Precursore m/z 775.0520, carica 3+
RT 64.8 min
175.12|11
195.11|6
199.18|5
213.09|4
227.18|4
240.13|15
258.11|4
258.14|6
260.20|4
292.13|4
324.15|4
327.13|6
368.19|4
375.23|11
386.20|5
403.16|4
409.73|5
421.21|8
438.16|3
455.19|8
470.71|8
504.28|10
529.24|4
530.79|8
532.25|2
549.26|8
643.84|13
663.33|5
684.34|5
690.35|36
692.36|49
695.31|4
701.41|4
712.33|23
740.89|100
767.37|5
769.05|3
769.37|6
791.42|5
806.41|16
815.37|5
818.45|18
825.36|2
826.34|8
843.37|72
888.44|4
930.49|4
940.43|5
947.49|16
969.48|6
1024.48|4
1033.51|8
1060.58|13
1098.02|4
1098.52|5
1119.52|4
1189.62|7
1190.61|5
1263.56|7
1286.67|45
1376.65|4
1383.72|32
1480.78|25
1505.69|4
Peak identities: y1 at 175.12, y3 at 375.23, y4 at 504.28, y5 at 690.35, y6 at 818.45, y6++ at 409.73, y7 at 947.49, y8 at 1060.58, y8++ at 530.79, y9 at 1189.62, y10 at 1286.67, y10++ at 643.84, y11 at 1383.72, y11++ at 692.36, y12 at 1480.78, y12++ at 740.89, y13++ at 806.41, y15++ at 969.48, y16++ at 1033.51, y17++ at 1098.02, b2 at 258.14, b3 at 386.20, b4 at 549.26, b5 at 712.33, b6 at 843.37, b7 at 940.43, b7++ at 470.71, b10 at 1263.56, b11 at 1376.65, b12 at 1505.69, b2-H2O at 240.13, b3-H2O at 368.19, b4-NH3 at 532.25, b5-NH3 at 695.31, b6-H2O at 825.36, b6-NH3 at 826.34, a5 at 684.34, a6 at 815.37, precursor-H2O+++ at 769.05, precursor-NH3+++ at 769.37, internal PP at 195.11, internal EQ at 258.11, internal QY at 292.13, internal PPE at 324.15, internal YY at 327.13, internal WES at 403.16, internal QYY at 455.19, internal PPPELE at 663.33, y17++ isotope at 1098.52
Top hit: KEQYYMPPPELEKWESIR 0.99
PTMs: none
Formula: C107H159N25O31S
Calculated monoisotopic mass: 2322.1355 Da
Mass error: -0.6 ppm
Backbone bonds with an ion: 16 of 17
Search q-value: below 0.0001
Protein match: Sodium/potassium-transporting ATPase subunit beta-2 (100120521, A0A7M7G561)
Protein positions: 5-22
Protein's organism: Nasonia vitripennis
Residues whose order the peaks leave open: S16-I17

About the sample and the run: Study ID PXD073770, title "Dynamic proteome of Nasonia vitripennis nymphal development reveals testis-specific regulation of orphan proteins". The sample was obtained from Nasonia vitripennis. Proteins were subjected to digestion with trypsin. The instrument in this experiment was Q Exactive HF.